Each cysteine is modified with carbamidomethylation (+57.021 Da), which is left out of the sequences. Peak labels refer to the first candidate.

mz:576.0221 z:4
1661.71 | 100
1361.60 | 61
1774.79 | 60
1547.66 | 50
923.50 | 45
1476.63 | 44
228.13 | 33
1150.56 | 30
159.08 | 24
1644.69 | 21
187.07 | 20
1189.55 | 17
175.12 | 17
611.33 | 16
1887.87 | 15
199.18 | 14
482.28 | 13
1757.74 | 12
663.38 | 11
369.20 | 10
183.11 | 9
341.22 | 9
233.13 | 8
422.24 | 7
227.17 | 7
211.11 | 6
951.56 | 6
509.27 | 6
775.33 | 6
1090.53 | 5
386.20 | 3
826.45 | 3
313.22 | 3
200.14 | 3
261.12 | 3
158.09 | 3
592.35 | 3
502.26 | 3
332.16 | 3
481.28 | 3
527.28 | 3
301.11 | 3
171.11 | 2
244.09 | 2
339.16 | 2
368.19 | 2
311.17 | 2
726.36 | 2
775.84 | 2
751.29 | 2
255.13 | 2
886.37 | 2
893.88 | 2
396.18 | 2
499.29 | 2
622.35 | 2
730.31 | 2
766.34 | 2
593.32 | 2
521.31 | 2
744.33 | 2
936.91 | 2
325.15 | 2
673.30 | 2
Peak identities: y1 +R (175.12), y3 +GH (369.20), y4 +L (482.28), y5 +E (611.33), y6 +D (726.36), y7 +C (886.37), y9 +RF (1189.55), y11 +GD (1361.60), y12 +D (1476.63), y13 +A (1547.66), y14 +N (1661.71), y15 +L (1774.79), y16 +L (1887.87), b2 +GE (187.07), b3 +G (244.09), b4 +G (301.11), b6 +LL (527.28), y1-NH3 (158.09), y4-NH3++ (233.13), y12-NH3++ (730.31), y14-NH3 (1644.69), y15-NH3 (1757.74), b5-H2O (396.18), b6-H2O (509.27), b7-H2O (622.35), a2 (159.08), a6 (499.29), internal GL (171.11), internal LL-CO (199.18), internal LN-CO (200.14), internal LL (227.17), internal LN (228.13), internal LLN (341.22)
Likeliest peptide: GEGGLLLNADGDRFCDELGHR
Est. probability: 0.99
Calculated mass: 2300.0604 Da | Precursor error: -0.5 ppm | Backbone bonds with an ion: 16 of 20 | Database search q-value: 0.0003 | Order not shown by the fragments: G1-E2, G11-D12, R13-F14, G19-H20

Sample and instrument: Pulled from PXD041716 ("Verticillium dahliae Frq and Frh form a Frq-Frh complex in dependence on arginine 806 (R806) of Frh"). This sample is of Verticillium dahliae JR2 origin. Recorded for this sample: strain: JR2; material: mycelium; medium: simulated xylem medium; time: 2 days; extract: GFP pull-down eluate. Protease: trypsin. The mass spectrometer was Q Exactive HF. Peaks come from MaxQuant's processed lists, in which most multiply charged fragments are given as 1+.